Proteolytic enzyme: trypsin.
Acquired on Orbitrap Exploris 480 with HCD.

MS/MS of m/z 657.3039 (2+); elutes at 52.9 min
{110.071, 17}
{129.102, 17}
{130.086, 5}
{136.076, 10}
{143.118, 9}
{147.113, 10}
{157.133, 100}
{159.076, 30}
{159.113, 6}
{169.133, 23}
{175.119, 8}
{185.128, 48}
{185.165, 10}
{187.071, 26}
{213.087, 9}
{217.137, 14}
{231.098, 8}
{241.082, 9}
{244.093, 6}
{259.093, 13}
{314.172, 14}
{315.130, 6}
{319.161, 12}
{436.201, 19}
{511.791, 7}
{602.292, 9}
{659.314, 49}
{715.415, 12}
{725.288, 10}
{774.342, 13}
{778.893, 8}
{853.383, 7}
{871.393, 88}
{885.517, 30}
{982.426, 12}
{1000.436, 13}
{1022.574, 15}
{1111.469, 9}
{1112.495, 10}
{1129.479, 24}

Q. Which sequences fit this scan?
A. AIEEPDGPWGDK [0.99]

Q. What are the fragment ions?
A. y1-H2O at 129.102 | y1-NH3 at 130.086 | y1 at 147.113 | a2 at 157.133 | b2 at 185.128 | PD internal at 213.087 | EE-CO internal at 231.098 | EE-H2O internal at 241.082 | EE internal at 259.093 | b3 at 314.172 | y3 at 319.161 | y8^2+ at 436.201 | y5 at 602.292 | y6 at 659.314 | y7 at 774.342 | y8-H2O at 853.383 | y8 at 871.393 | y9-H2O at 982.426 | y9 at 1000.436 | y10-H2O at 1111.469 | y10 at 1129.479

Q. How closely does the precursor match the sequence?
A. Theoretical m/z 657.3040; mass error -0.2 ppm.

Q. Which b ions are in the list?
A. b2 and b3.